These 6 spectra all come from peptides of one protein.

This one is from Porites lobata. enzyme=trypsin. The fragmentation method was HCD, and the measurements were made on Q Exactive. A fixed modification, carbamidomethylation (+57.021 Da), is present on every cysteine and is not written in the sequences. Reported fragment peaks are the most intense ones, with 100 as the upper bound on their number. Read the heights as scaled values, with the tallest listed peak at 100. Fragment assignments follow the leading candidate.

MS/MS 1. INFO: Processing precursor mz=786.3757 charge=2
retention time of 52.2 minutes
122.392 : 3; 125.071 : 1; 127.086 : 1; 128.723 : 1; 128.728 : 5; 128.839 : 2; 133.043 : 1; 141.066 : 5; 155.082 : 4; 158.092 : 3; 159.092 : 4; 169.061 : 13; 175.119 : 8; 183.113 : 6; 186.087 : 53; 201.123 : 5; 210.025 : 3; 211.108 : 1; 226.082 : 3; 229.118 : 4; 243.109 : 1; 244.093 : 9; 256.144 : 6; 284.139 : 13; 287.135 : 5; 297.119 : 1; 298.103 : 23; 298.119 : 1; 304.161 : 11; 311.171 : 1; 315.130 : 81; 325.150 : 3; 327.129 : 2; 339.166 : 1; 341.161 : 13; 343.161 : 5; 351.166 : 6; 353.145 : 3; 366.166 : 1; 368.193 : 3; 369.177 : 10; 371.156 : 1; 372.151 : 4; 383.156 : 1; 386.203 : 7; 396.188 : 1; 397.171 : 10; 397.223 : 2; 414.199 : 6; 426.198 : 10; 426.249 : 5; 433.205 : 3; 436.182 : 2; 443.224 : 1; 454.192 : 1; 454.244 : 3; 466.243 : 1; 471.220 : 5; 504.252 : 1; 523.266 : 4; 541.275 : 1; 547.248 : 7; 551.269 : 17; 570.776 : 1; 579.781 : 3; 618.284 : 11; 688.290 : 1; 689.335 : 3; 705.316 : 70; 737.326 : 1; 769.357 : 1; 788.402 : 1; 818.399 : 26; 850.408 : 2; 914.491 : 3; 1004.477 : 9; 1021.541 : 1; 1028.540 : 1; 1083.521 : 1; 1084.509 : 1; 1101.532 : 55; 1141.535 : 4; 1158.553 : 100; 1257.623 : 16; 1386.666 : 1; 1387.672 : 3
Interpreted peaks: int(GP-CO) at 127.086; int(GP) at 155.082; a2 at 158.092; imm(W) at 159.092; b2-NH3 at 169.061; y1 at 175.119; int(IS-H2O) at 183.113; b2 at 186.087; int(IS) at 201.123; int(EV-H2O) at 211.108; int(NE-H2O) at 226.082; int(EV) at 229.118; int(NE) at 244.093; int(PW-CO) at 256.144; int(PW) at 284.139; a3 at 287.135; b3-H2O at 297.119; b3-NH3 at 298.103; y2 at 304.161; b3 at 315.130; int(NEV-H2O) at 325.150; int(GPW) at 341.161; int(NEV) at 343.161; a4 at 386.203; b4-H2O at 396.188; b4-NH3 at 397.171; int(PWI) at 397.223; b4 at 414.199; y3 at 433.205; a5 at 443.224; b5-NH3 at 454.192; int(GPWI) at 454.244; b5 at 471.220; y4 at 547.248; y9^2+ at 551.269; y10-H2O^2+ at 570.776; y10^2+ at 579.781; y5 at 618.284; y6-NH3 at 688.290; y6 at 705.316; b7-NH3 at 737.326; y7 at 818.399; b8-NH3 at 850.408; y8 at 1004.477; y9-H2O at 1083.521; y9-NH3 at 1084.509; y9 at 1101.532; y10-NH3 at 1141.535; y10 at 1158.553; y11 at 1257.623; y12 at 1386.666
Proposed peptide: ANEVGPWISANEER
Confidence: 98%

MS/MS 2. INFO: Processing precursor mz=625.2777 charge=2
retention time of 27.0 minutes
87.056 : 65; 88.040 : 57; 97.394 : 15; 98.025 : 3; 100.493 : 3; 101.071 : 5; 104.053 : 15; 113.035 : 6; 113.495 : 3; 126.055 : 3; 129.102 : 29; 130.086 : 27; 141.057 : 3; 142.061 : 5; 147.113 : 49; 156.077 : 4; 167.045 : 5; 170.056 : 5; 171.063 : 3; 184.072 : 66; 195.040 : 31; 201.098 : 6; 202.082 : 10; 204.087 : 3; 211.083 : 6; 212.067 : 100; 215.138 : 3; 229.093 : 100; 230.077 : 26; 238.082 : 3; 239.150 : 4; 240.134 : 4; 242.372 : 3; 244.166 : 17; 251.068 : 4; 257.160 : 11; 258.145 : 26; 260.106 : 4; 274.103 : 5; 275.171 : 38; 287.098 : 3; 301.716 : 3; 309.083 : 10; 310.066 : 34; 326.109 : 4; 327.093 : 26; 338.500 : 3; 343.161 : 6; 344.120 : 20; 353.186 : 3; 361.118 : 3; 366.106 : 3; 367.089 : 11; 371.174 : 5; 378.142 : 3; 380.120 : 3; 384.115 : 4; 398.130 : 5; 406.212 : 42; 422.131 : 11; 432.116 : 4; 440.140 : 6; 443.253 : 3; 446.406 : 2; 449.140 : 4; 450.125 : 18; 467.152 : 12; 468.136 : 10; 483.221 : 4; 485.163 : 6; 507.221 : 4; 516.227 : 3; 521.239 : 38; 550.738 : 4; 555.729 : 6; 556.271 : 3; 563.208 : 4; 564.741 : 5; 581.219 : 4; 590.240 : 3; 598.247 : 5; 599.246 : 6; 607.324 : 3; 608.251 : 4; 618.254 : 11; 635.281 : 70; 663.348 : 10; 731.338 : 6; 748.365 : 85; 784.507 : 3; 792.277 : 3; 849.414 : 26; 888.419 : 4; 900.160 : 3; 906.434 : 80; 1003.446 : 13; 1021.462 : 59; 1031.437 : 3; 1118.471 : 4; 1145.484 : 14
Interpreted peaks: a1 at 87.056; imm(D) at 88.040; imm(Q) at 101.071; imm(M) at 104.053; y1-H2O at 129.102; y1-NH3 at 130.086; y1 at 147.113; a2 at 201.098; int(ND-CO) at 202.082; b2-H2O at 211.083; b2-NH3 at 212.067; int(TL) at 215.138; b2 at 229.093; int(ND) at 230.077; y2-H2O at 257.160; y2-NH3 at 258.145; int(MQ) at 260.106; int(DGT) at 274.103; y2 at 275.171; int(NDG) at 287.098; b3-H2O at 326.109; b3-NH3 at 327.093; int(LND) at 343.161; b3 at 344.120; int(NDM) at 361.118; b4-NH3 at 384.115; y3 at 406.212; b5-NH3 at 485.163; y4 at 521.239; b6-NH3 at 598.247; y5-NH3 at 618.254; y5 at 635.281; y6-NH3 at 731.338; y6 at 748.365; y7 at 849.414; y8-H2O at 888.419; y8 at 906.434; y9-H2O at 1003.446; y9 at 1021.462; y10-NH3 at 1118.471
Proposed peptide: NNDGTLNDMQK
Confidence: 99%

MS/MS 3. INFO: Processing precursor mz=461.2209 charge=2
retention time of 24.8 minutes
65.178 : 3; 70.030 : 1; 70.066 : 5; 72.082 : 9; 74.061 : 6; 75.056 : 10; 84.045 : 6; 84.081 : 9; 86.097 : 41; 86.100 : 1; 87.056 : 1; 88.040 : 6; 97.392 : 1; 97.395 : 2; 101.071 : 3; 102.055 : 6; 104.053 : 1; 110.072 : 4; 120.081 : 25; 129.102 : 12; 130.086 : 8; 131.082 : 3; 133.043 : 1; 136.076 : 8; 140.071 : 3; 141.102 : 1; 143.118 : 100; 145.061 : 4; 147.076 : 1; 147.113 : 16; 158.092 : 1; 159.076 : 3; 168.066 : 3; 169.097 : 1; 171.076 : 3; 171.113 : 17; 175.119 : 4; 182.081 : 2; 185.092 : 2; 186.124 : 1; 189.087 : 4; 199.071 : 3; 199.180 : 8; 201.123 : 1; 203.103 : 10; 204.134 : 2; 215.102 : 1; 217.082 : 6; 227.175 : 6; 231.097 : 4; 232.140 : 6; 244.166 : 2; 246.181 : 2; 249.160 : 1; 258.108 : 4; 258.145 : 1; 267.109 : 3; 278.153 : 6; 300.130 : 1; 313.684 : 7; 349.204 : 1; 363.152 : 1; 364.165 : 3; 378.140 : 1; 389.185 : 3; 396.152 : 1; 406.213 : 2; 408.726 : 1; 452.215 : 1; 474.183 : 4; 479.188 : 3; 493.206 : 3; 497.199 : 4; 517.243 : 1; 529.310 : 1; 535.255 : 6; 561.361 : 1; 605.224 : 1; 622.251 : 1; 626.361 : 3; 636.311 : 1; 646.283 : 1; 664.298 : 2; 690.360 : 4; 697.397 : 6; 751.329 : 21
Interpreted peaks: imm(E-H2O) at 84.045; imm(K-NH3) at 84.081; imm(L/I) at 86.097; imm(Q) at 101.071; imm(E) at 102.055; imm(M) at 104.053; y1-H2O at 129.102; y1-NH3 at 130.086; a2 at 143.118; y1 at 147.113; b2 at 171.113; int(SE-CO) at 189.087; int(SE-H2O) at 199.071; int(IS) at 201.123; int(SE) at 217.082; int(EQ) at 258.108; b3 at 258.145; y2 at 278.153; y3-NH3 at 389.185; y3 at 406.213; precursor-H2O^2+ at 452.215; int(SEEQ) at 474.183; y4-H2O at 517.243; y4 at 535.255; y5-H2O at 646.283; y5 at 664.298; y6 at 751.329
Proposed peptide: GISEEQMK
Confidence: 99%

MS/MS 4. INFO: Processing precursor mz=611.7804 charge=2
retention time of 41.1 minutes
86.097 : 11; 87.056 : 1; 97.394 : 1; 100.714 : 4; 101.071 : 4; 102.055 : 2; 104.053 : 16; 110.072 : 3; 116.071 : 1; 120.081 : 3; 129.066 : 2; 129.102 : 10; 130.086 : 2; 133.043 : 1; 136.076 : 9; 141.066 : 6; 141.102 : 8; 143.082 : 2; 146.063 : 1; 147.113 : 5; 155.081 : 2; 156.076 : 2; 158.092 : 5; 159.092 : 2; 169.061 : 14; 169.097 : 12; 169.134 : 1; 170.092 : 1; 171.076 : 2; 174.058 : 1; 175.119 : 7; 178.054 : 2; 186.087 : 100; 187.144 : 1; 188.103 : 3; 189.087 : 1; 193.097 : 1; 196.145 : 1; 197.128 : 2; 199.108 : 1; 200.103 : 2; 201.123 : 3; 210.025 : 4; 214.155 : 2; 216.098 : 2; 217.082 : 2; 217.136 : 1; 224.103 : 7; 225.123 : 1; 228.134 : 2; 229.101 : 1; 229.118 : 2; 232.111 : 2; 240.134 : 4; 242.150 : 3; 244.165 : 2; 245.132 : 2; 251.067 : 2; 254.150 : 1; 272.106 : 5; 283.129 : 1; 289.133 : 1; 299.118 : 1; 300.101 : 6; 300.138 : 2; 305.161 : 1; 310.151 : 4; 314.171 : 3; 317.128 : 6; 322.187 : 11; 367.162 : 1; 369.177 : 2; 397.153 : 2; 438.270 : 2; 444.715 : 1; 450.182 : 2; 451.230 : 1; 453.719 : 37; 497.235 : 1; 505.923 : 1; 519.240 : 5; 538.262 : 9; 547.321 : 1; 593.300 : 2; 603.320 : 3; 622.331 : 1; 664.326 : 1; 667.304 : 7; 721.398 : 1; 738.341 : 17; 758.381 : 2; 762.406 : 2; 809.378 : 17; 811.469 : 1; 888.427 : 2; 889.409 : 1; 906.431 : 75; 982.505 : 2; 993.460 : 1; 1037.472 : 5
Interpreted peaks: imm(N) at 87.056; imm(E) at 102.055; imm(M) at 104.053; imm(F) at 120.081; int(PA-CO) at 141.102; int(AA) at 143.082; a2 at 158.092; b2-NH3 at 169.061; int(PA) at 169.097; y1 at 175.119; b2 at 186.087; int(ES-CO) at 189.087; int(ES) at 217.082; int(MP) at 229.101; int(PAA) at 240.134; a3 at 289.133; b3-H2O at 299.118; b3-NH3 at 300.101; int(MPA) at 300.138; y2-NH3 at 305.161; b3 at 317.128; y2 at 322.187; int(PAAE) at 369.177; b4-NH3 at 397.153; y8-H2O^2+ at 444.715; y3 at 451.230; y8^2+ at 453.719; y9^2+ at 519.240; y4 at 538.262; y5 at 667.304; y6 at 738.341; y7 at 809.378; y8-H2O at 888.427; y8-NH3 at 889.409; y8 at 906.431; y9 at 1037.472
Proposed peptide: ANMPAAESEFR
Confidence: 99%

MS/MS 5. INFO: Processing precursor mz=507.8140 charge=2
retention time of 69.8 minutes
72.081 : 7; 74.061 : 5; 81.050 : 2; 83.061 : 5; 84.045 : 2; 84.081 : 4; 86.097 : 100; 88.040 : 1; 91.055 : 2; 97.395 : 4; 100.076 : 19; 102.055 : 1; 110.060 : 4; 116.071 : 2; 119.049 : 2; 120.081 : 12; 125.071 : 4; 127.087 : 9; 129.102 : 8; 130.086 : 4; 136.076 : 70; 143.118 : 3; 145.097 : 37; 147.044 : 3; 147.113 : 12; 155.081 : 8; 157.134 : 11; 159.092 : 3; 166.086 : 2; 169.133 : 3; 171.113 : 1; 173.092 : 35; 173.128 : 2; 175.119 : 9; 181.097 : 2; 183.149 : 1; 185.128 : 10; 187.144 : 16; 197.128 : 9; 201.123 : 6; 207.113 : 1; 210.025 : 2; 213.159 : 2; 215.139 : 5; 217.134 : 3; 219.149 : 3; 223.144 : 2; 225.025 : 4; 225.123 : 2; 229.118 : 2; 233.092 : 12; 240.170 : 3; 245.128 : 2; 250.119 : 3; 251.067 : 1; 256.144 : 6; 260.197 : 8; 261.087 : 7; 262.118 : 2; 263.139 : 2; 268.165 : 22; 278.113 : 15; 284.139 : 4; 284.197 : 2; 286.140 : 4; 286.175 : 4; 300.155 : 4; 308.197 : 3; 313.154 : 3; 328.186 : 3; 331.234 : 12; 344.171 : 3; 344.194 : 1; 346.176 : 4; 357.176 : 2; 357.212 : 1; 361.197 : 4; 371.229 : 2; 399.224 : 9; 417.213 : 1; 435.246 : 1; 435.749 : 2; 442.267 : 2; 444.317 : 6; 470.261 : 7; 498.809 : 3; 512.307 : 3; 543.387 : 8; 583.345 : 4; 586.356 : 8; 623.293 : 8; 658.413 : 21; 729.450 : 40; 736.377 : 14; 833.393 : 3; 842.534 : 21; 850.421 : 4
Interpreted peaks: imm(V) at 72.081; imm(T) at 74.061; imm(K-NH3) at 84.081; imm(L/I) at 86.097; imm(D) at 88.040; y1-H2O at 129.102; y1-NH3 at 130.086; a2 at 145.097; y1 at 147.113; b2-H2O at 155.081; int(LA-CO) at 157.134; b2 at 173.092; int(LA) at 185.128; int(TL-CO) at 187.144; int(TL-H2O) at 197.128; int(VL) at 213.159; int(TL) at 215.139; y2 at 260.197; b3-H2O at 268.165; int(VLA) at 284.197; int(ADV) at 286.140; b3 at 286.175; int(LAD) at 300.155; int(DVL) at 328.186; y3 at 331.234; b4 at 357.212; int(LADV) at 399.224; y4 at 444.317; precursor-H2O^2+ at 498.809; y5 at 543.387; y6 at 658.413; y7 at 729.450; y8 at 842.534
Proposed peptide: ATLADVLALK
Confidence: 99%

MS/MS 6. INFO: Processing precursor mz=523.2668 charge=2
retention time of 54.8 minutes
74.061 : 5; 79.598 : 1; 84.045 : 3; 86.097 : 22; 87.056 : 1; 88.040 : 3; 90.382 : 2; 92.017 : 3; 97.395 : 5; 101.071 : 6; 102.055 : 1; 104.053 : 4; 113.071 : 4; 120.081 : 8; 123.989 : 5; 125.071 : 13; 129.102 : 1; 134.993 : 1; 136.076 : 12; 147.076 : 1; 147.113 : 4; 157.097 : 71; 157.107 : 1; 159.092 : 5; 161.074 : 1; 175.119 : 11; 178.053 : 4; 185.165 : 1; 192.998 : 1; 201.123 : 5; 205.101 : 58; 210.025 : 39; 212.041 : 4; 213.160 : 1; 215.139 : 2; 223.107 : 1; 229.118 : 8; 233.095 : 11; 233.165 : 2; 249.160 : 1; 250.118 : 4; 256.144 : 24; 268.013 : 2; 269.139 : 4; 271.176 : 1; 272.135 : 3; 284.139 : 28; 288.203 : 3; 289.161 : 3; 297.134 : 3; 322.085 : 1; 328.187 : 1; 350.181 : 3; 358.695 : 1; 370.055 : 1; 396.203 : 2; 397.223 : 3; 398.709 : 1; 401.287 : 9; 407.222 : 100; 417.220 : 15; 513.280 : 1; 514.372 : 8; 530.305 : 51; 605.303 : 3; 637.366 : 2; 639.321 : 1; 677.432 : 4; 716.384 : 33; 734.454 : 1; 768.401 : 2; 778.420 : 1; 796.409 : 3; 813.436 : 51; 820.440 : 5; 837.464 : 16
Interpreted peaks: a1 at 74.061; imm(Q-NH3) at 84.045; imm(L/I) at 86.097; imm(N) at 87.056; imm(Q) at 101.071; imm(M) at 104.053; y1-H2O at 157.107; imm(W) at 159.092; y1 at 175.119; a2 at 205.101; b2 at 233.095; int(PW-CO) at 256.144; y2-NH3 at 272.135; int(PW) at 284.139; y2 at 289.161; y5-NH3^2+ at 350.181; y5^2+ at 358.695; int(PWL) at 397.223; y6-NH3^2+ at 398.709; y6^2+ at 407.222; y3 at 417.220; y4-NH3 at 513.280; y4 at 530.305; int(PWLQN) at 639.321; y5 at 716.384; y6-NH3 at 796.409; y6 at 813.436
Proposed peptide: TMPWLQNR
Confidence: 99%

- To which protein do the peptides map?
  Alpha-actinin (PLOB_00047588, A0ABN8PTB9).

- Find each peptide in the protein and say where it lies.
  TMPWLQNR (290-297), NNDGTLNDMQK (298-308), ATLADVLALK (422-431), ANMPAAESEFR (553-563), ANEVGPWISANEER (629-642), GISEEQMK (732-739).

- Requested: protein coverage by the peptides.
  62 of the 882 residues, or 7%.